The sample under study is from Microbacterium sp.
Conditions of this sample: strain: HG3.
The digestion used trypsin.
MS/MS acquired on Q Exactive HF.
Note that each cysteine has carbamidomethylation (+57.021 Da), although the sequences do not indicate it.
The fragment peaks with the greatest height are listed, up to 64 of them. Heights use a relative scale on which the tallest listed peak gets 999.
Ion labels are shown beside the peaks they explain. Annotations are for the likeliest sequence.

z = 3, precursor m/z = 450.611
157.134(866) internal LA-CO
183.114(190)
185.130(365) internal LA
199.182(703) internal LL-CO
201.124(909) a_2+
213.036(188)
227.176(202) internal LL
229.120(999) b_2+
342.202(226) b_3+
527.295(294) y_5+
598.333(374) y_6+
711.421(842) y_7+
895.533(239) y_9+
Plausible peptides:
- LDLLAILASHGVK 0.99
Molecular formula: C62H108N16O17
Theoretical neutral mass: 1348.8078 Da
Matched intensity: 94%
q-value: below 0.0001
Order not shown by the fragments: L1-D2, A5-I6, S9-K13